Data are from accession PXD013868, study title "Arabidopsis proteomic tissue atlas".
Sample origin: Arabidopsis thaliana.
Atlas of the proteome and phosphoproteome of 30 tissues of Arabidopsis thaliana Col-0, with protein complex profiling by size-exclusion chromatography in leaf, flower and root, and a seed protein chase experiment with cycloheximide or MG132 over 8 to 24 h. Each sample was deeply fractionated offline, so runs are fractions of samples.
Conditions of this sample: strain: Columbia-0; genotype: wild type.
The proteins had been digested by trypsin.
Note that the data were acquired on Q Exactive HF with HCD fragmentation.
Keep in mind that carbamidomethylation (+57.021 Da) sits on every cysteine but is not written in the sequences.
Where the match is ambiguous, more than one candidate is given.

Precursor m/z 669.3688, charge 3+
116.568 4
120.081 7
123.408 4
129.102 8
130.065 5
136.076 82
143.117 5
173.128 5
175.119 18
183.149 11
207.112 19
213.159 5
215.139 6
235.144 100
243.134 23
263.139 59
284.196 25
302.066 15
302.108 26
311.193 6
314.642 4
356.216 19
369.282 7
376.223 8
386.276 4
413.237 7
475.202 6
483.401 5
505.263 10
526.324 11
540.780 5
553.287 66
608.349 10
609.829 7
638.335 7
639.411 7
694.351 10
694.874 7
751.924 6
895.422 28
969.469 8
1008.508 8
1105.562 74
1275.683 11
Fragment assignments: y1 at 175.119; y5 at 608.349; y8 at 895.422; y9 at 1008.508; y10 at 1105.562; y10 2+ at 553.287; y11 2+ at 609.829; y12 at 1275.683; y12 2+ at 638.335; y13 2+ at 694.874; b2 at 263.139; b3 at 376.223; b4 at 505.263; a2 at 235.144; internal VL at 213.159; internal LE-CO at 215.139; internal LE at 243.134; internal LLG at 284.196; internal LEL at 356.216; internal ELLG at 413.237; imm Y at 136.076
Proposed sequence: YVLELLGLPLGDDYAAKR
ID confidence: 0.99
Modified residues: none; Elemental formula: C93H148N22O27; Precursor error: -1.9 ppm; Explained intensity: 75%; Residues whose order the peaks leave open: Y1-V2, G11-D13, Y14-K17